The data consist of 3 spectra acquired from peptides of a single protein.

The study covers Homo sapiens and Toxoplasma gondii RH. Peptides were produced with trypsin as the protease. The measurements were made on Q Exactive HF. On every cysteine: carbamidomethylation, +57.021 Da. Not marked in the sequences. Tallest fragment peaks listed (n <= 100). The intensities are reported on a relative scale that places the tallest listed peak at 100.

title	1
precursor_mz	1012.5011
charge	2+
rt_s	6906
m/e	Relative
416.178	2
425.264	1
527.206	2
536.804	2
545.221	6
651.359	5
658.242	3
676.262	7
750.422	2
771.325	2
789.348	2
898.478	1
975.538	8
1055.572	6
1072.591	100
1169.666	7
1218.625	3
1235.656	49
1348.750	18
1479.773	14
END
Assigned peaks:
y3: 425.264
y5: 651.359
y6: 750.422
y8: 975.538
y9: 1072.591
y9^2: 536.804
y10: 1235.656
y11: 1348.750
y12: 1479.773
b4: 416.178
b5: 545.221
b6: 676.262
b7: 789.348
y9-NH3: 1055.572
y10-NH3: 1218.625
b5-H2O: 527.206
Suggested sequence: DTQAEMIYPPQVPEHLR (almost certain, 99%)

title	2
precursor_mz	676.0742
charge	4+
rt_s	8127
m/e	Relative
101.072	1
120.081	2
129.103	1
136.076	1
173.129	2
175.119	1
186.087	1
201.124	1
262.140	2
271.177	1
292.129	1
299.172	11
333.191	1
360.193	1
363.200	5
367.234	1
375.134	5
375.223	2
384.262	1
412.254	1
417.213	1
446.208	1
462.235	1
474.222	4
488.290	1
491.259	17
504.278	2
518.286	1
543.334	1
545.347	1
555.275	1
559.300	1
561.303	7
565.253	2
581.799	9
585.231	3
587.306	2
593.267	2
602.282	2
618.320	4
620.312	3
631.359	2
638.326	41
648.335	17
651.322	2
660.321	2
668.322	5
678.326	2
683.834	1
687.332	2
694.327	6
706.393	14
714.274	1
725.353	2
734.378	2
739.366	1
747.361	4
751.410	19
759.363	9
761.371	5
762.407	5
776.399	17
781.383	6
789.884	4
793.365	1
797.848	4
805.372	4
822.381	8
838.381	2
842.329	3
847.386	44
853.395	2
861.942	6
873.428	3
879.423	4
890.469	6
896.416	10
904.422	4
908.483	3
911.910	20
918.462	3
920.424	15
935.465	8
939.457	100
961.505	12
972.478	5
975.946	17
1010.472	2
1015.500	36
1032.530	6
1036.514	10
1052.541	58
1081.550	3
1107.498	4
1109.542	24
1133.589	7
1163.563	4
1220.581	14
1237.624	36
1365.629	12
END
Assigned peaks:
y1: 175.119
y3: 363.200
y4: 491.259
y5: 638.326
y6: 751.410
b3: 375.134
b8: 972.478
b9: 1109.542
b9^2: 555.275
b11^2: 668.322
b12^2: 761.371
b14^2: 847.386
b15^2: 911.910
b16^2: 975.946
y5-H2O: 620.312
y6-NH3: 734.378
b14-H2O^2: 838.381
a9: 1081.550
int PEWGD: 585.231
int PEWGDE: 714.274
imm(Q): 101.072
imm(F): 120.081
Suggested sequence: VCDVLKQEHPEWGDEQLFQTSR (almost certain, 99%)

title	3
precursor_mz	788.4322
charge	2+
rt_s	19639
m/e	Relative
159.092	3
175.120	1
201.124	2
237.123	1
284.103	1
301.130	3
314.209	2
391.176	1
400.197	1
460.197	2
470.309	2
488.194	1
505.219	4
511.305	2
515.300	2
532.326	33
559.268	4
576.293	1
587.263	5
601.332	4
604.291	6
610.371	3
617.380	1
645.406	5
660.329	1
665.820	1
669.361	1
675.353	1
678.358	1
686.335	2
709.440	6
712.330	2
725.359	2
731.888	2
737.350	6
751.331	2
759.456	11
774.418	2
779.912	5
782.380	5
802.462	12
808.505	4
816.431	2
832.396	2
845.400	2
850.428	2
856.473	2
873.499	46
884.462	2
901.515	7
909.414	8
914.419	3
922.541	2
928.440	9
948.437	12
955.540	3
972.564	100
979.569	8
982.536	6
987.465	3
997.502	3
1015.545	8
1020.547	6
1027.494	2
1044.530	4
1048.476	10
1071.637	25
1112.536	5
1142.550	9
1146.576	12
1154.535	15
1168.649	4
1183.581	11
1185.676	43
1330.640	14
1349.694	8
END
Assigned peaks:
y1: 175.120
y4: 532.326
y5: 645.406
y6: 759.456
y7: 873.499
y8: 972.564
y9: 1071.637
y10: 1185.676
b3: 391.176
b4: 505.219
b5: 604.291
b9: 1044.530
y4-NH3: 515.300
y7-NH3: 856.473
y8-NH3: 955.540
y10-NH3: 1168.649
b4-NH3: 488.194
b5-NH3: 587.263
b6-NH3: 686.335
b8-NH3: 914.419
b9-NH3: 1027.494
a5: 576.293
prec-NH3^2: 779.912
int WN: 301.130
int WNV: 400.197
imm(W): 159.092
Suggested sequence: GFWNVVNNIPFLR (highly likely, 90%)

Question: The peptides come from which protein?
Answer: Prostaglandin G/H synthase 2 (PTGS2, P35354, Homo sapiens).

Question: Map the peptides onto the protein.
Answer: GFWNVVNNIPFLR (83-95), DTQAEMIYPPQVPEHLR (254-270), VCDVLKQEHPEWGDEQLFQTSR (298-319).

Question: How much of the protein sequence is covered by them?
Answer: Of the 604 residues in the protein, the peptides cover 52, or 9%.